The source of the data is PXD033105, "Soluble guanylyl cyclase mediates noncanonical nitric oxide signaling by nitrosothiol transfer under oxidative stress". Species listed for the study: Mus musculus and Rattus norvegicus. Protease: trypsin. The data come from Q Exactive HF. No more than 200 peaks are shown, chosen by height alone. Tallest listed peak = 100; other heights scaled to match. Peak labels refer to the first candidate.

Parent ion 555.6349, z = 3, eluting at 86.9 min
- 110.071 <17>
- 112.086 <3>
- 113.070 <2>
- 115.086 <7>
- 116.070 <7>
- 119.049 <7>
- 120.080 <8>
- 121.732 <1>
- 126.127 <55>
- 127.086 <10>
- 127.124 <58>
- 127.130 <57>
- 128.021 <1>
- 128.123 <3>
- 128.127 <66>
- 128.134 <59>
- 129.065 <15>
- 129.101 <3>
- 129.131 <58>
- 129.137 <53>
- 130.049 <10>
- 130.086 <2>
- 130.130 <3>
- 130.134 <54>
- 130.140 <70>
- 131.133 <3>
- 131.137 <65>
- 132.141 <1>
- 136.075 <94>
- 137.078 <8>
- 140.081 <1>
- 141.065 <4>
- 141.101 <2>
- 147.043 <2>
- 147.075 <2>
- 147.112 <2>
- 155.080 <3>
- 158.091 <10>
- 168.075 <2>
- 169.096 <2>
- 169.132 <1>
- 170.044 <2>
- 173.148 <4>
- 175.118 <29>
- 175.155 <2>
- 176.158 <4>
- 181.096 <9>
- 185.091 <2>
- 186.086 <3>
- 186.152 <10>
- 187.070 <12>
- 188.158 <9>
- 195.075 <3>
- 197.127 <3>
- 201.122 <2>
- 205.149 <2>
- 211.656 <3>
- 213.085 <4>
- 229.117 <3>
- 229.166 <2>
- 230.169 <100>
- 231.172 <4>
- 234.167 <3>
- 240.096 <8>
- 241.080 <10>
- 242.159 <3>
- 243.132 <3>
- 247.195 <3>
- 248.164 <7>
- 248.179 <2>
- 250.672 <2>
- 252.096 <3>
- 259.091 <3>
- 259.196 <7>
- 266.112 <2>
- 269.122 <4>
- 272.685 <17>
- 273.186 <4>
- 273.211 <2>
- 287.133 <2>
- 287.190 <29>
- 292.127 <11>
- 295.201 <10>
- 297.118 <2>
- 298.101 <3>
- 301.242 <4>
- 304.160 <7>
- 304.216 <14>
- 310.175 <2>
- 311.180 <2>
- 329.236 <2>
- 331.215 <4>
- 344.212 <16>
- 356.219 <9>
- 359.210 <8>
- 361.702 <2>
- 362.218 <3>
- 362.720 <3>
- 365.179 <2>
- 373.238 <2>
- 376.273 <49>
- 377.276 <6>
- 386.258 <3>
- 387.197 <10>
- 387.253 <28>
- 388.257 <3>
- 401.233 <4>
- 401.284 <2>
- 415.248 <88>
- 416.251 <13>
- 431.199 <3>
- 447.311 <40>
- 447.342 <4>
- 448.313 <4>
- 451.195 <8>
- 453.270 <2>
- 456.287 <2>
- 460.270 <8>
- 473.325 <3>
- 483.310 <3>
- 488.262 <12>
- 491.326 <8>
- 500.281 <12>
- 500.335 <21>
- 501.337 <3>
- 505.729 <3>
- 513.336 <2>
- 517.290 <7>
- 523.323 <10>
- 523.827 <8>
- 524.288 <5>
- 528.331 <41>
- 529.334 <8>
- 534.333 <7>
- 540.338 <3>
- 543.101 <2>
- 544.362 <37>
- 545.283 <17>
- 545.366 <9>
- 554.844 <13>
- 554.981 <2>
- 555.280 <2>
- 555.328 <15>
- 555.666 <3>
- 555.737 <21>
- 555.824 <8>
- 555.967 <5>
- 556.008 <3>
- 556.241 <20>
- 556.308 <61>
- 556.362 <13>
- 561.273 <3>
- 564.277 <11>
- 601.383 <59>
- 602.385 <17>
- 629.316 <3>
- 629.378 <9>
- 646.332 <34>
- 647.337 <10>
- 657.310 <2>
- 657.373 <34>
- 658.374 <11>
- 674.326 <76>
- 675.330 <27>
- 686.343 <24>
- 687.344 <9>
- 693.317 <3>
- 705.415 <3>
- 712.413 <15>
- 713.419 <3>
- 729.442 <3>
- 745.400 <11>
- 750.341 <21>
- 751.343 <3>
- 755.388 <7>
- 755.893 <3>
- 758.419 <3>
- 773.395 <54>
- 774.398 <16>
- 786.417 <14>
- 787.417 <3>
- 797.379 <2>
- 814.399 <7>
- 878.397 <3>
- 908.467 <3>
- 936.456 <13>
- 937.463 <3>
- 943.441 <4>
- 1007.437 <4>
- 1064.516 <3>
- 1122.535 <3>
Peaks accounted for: 126.13 reporter ion; 127.12 reporter ion; 127.13 reporter ion; 128.12 reporter ion; 128.13 reporter ion; 128.13 reporter ion; 129.13 reporter ion; 129.14 reporter ion; 130.13 reporter ion; 130.13 reporter ion; 130.14 reporter ion; 131.13 reporter ion; 131.14 reporter ion; 132.14 reporter ion iso1; 136.08 immonium Y; 137.08 immonium Y iso1; 230.17 intact tag; 231.17 intact tag iso1; 272.69 y3 2+; 273.19 y3 2+ iso1; 344.21 b1; 373.24 a2; 376.27 y1; 377.28 y1 iso1; 401.23 b2; 447.31 y2; 448.31 y2 iso1; 460.27 a3; 488.26 b3; 517.29 a4; 544.36 y3; 545.28 b4; 545.37 y3 iso1; 601.38 y4; 602.39 y4 iso1; 646.33 a5; 647.34 a5 iso1; 674.33 b5; 675.33 b5 iso1; 712.41 y5-NH3; 713.42 y5-NH3 iso1; 729.44 y5; 745.40 a6; 755.39 b6-H2O; 773.40 b6; 774.40 b6 iso1; 908.47 a7; 936.46 b7; 937.46 b7 iso1; 1064.52 b8
Interpretation: [TMT6plex]-NGSGEVYQGPAK[TMT6plex]
Match probability: 0.99
Other candidates: none
PTMs: a TMT 6/10/11-plex tag on the N-terminus and a TMT 6/10/11-plex tag on K12
Molecular formula: C67[13C]8H119N17[15N]2O23
Theoretical neutral mass: 1663.8935 Da
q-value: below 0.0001
Measured neutral mass: 1663.883 Da
Looks chimeric with: [TMT6plex]-GQIEEQGELM[Oxidation]ER, charge 3, m/z 555.27; its peaks: 175.12 y1; 304.16 y2; 415.25 b2; 451.20 y3; 528.33 b3; 564.28 y4; 657.37 b4; 693.32 y5; 750.34 y6; 786.42 b5; 878.40 y7; 1007.44 y8